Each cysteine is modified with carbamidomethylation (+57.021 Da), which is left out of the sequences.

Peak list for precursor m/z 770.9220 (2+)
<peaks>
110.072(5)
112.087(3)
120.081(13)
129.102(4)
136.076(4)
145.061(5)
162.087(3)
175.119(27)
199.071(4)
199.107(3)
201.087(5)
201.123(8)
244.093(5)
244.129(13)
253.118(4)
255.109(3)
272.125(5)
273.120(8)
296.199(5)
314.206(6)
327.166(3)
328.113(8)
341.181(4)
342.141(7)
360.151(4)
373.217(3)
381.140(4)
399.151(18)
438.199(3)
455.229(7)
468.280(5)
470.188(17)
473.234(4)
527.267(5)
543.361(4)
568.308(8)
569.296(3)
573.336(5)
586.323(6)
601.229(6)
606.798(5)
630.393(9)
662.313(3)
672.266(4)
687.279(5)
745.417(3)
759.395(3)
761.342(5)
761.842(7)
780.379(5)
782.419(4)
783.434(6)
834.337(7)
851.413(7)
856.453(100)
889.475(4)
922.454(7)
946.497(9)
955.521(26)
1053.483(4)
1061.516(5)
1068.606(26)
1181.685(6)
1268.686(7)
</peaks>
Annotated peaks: 112.087 = Imm-R-NH3; 145.061 = b2; 175.119 = y1; 199.107 = int. PT; 201.123 = int. SL; 255.109 = b3-H2O; 273.120 = b3; 296.199 = int. SLL-H2O; 314.206 = int. SLL; 342.141 = b4-H2O; 360.151 = b4; 373.217 = y3; 455.229 = b5-H2O; 473.234 = b5; 568.308 = b6-H2O; 569.296 = b6-NH3; 573.336 = y5; 586.323 = b6; 759.395 = y7; 856.453 = y8; 955.521 = y9; 1068.606 = y10; 1181.685 = y11
Matches:
* SGQSLLVPGELSPTR, 0.99
Modifications: none | Chemical formula: C66H113N19O23 | Calculated monoisotopic mass: 1539.8257 Da | Precursor mass error: +2.4 ppm | Intensity explained: 53% | Protein: Methionine aminopeptidase (map, A0ABY6I483)
Likely also present: GEHDTFFVQDADGGSDSGVVLR/3 at m/z 770.02, with 543.361 = y5; 630.393 = y6; 745.417 = y7; 834.337 = b7; 889.475 = y9; 946.497 = y10; 1061.516 = y11

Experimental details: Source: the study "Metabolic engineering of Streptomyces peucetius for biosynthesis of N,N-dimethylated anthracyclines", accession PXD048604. The specimen is from Streptomyces peucetius subsp. caesius. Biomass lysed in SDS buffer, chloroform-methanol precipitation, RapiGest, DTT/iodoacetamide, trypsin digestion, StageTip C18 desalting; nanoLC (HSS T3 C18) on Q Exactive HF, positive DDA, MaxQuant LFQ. Proteins were proteolysed with trypsin. Precursors were fragmented using HCD; instrument: Q Exactive HF.